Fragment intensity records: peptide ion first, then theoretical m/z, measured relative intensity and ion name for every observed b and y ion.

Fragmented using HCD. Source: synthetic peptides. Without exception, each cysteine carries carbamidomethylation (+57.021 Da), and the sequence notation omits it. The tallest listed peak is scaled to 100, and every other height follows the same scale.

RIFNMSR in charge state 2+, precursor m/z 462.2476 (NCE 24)
175.119 100 y1
262.151 8 y2
270.192 6 b2
375.192 6 b6++
393.191 6 y3
417.261 9 b3
507.234 5 y4
531.304 30 b4
654.303 41 y5
662.344 53 b5
749.376 94 b6
767.387 89 y6

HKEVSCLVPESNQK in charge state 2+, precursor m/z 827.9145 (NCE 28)
266.161 34 b2
395.204 11 b3
476.246 19 y4
494.272 15 b4
581.304 6 b5
702.342 100 y6
754.862 8 b13++
759.385 19 y13++
801.410 13 y7
854.419 12 b7
953.487 75 b8
1074.525 8 y9
1161.557 14 y10
1389.668 30 y12

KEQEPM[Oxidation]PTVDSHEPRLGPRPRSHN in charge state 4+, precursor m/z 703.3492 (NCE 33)
133.061 30 y1
258.145 13 b2
386.203 13 b3
429.578 17 y11+++
479.221 7 b8++
515.246 40 b4
518.278 7 y13+++
547.289 100 y14+++
643.863 30 y11++
684.688 80 y18+++
766.050 90 y20+++
766.715 67 b20+++
809.065 7 y21+++
820.430 33 y14++
851.751 17 y22+++
877.943 10 y15++
889.412 17 b15++
893.445 7 b23+++
894.765 13 y23+++
1026.528 40 y18++
1171.530 7 b10